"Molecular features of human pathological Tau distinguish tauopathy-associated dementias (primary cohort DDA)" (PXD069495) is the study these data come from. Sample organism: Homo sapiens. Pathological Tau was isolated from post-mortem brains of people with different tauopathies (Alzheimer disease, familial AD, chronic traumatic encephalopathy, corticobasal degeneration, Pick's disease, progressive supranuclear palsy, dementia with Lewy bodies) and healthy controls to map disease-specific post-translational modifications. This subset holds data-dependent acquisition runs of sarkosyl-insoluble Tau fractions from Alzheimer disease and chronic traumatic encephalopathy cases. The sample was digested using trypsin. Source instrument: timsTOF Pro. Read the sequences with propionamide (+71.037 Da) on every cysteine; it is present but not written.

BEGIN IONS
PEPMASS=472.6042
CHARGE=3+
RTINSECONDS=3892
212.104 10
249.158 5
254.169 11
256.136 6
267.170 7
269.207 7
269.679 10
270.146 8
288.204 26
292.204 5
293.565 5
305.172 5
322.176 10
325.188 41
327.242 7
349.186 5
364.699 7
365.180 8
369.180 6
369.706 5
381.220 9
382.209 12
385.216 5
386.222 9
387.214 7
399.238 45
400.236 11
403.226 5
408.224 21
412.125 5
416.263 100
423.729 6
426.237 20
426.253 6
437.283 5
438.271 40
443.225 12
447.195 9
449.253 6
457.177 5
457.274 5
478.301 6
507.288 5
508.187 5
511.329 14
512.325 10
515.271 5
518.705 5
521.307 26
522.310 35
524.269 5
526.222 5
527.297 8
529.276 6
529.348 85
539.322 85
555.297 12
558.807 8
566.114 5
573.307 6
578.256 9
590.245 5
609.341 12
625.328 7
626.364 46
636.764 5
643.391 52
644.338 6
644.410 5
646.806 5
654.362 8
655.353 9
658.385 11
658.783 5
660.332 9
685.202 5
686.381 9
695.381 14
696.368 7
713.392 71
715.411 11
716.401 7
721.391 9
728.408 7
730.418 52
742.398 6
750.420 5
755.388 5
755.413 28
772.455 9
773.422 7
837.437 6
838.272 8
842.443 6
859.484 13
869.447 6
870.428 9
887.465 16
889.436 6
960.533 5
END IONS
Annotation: y2 (288.204) | b3-H2O (292.204) | internal-PVQ (325.188) | y3-NH3 (399.238) | y3 (416.263) | internal-PVQT (426.237) | b4 (438.271) | internal-SNLQ (443.225) | a5 (511.329) | y4-NH3 (512.325) | b5-H2O (521.307) | y4 (529.348) | b5 (539.322) | internal-PVQTF (573.307) | y5-NH3 (626.364) | y5 (643.391) | y6-NH3 (713.392) | y6 (730.418) | b7-H2O (755.413) | b7 (773.422) | y7-H2O (859.484) | b8-H2O (869.447) | b8 (887.465) | y8-H2O (960.533)
Best hit: IPVQTFSNLQIR
Assignment confidence: 0.98
PTMs: none; Elemental formula: C64H106N18O18; Error: -1.7 ppm; Explained intensity: 58%; Backbone bonds with an ion: 7 of 11; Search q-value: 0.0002; Protein: Glial fibrillary acidic protein (GFAP, P14136); Residues: 379-390; Species: Homo sapiens